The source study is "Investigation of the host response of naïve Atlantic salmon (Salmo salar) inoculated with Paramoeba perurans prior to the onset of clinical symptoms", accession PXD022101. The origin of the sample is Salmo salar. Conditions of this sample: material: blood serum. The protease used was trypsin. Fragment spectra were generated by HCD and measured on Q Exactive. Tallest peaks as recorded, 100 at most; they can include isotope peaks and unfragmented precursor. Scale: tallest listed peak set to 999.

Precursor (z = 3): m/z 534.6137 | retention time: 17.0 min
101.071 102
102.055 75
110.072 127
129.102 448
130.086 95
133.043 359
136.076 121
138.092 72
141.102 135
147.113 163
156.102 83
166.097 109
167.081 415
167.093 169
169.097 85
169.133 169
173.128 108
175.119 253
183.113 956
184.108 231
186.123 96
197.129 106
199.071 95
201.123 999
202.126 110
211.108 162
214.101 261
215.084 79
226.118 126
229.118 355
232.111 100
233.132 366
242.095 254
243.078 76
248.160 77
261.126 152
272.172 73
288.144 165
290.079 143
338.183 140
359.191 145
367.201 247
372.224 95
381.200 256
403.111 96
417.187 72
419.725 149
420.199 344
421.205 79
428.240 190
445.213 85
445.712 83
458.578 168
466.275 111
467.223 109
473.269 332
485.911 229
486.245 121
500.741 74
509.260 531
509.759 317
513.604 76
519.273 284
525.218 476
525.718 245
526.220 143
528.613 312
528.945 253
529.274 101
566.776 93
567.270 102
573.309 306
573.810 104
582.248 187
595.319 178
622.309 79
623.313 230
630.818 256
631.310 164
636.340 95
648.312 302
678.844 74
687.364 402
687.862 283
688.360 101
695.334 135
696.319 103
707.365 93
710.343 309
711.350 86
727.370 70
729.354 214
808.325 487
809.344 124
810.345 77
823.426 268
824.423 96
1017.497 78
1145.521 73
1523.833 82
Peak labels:
102.055	a1
110.072	immonium H
129.102	y1-H2O
130.086	y1-NH3
136.076	immonium Y
147.113	y1
201.123	a2
202.126	a2 isotope
211.108	b2-H2O
229.118	b2
381.200	b6-H2O^2
458.578	y10^3
466.275	y3
500.741	y7-NH3^2
509.260	y7^2
509.759	y7^2 isotope
528.613	precursor-H2O^3
528.945	precursor-H2O^3 isotope
573.309	y8^2
573.810	y8^2 isotope
595.319	y4
622.309	y9-NH3^2
630.818	y9^2
678.844	y10-NH3^2
687.364	y10^2
687.862	y10^2 isotope
688.360	y10^2 2nd isotope
710.343	y5
711.350	y5 isotope
823.426	y6
824.423	y6 isotope
1017.497	y7
Call: EVLDKH[Carbamidomethyl]IDEYRK
Conf.: more likely than not
Close rivals: EVLDK[Carbamidomethyl]HIDEYRK, less likely
Protein: Apolipoprotein A-I (APOA1, B5XBH3)
Location: 126-137
Taxon: Salmo salar
Neutral mass: 1600.819 Da